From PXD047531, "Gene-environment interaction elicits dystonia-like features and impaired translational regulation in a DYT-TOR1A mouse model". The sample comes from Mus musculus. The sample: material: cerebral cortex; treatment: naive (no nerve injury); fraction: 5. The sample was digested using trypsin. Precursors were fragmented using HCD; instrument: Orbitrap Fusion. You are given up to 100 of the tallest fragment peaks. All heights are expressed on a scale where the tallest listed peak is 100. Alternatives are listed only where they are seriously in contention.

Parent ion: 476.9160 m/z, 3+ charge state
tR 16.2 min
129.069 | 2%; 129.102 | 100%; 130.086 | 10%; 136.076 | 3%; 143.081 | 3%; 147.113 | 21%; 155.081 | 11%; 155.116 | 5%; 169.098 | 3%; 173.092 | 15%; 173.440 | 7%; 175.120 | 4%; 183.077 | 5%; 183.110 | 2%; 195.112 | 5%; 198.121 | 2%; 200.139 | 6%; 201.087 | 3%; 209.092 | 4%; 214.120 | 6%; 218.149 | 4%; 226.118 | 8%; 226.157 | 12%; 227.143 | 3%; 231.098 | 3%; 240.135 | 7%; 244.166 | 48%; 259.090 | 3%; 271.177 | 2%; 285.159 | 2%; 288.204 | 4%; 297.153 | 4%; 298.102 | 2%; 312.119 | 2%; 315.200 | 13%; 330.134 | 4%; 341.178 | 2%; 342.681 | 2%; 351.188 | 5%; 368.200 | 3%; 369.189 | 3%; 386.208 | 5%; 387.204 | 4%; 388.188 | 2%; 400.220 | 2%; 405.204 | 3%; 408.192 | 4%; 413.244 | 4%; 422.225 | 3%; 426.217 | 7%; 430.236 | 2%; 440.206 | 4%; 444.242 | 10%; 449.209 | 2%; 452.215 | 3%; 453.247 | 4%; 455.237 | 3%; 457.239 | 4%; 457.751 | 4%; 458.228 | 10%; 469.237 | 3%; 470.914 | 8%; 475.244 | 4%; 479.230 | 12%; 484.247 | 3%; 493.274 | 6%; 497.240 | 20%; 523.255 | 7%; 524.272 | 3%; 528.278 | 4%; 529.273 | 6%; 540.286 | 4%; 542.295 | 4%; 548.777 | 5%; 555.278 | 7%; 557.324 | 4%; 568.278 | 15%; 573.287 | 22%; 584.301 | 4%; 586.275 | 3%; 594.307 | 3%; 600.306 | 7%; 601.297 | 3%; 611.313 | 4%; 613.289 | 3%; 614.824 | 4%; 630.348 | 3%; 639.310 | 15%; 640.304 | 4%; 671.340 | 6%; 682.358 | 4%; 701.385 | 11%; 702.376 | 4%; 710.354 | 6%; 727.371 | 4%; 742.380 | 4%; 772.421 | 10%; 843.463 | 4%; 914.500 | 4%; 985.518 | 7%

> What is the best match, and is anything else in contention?
EADKAAAAKEEAPK (confidence 0.99)

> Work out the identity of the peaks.
147.113 y1, 244.166 y2, 315.200 y3, 444.242 y4, 573.287 y5, 701.385 y6, 351.188 y6(2+), 772.421 y7, 843.463 y8, 422.225 y8(2+), 914.500 y9, 457.751 y9(2+), 985.518 y10, 493.274 y10(2+), 557.324 y11(2+), 614.824 y12(2+), 201.087 b2, 586.275 b6, 129.102 y1-H2O, 130.086 y1-NH3, 226.157 y2-H2O, 227.143 y2-NH3, 555.278 y5-H2O, 342.681 y6-NH3(2+), 183.077 b2-H2O, 298.102 b3-H2O, 497.240 b5-H2O, 568.278 b6-H2O, 639.310 b7-H2O, 640.304 b7-NH3, 710.354 b8-H2O, 484.247 b10-H2O(2+), 548.777 b11-H2O(2+), 173.092 a2, 470.914 prec-H2O(3+), 143.081 internal AA, 169.098 internal AP, 200.139 internal KA, 214.120 internal AAA, 231.098 internal EE-CO, 259.090 internal EE, 271.177 internal KAA, 400.220 internal AAKE, 458.228 internal AKEE

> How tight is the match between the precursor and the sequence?
The theoretical value, m/z 476.9158, yields a relative error of +0.4 ppm.

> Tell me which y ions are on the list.
y1, y2, y3, y4, y5, y6, y7, y8, y9, y10, y11 and y12.

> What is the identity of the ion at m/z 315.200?
The identity of the m/z 315.200 peak is y3: the last 3 residues (APK), charge 1+.

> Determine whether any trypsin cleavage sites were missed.
2 found, after K4 and K9.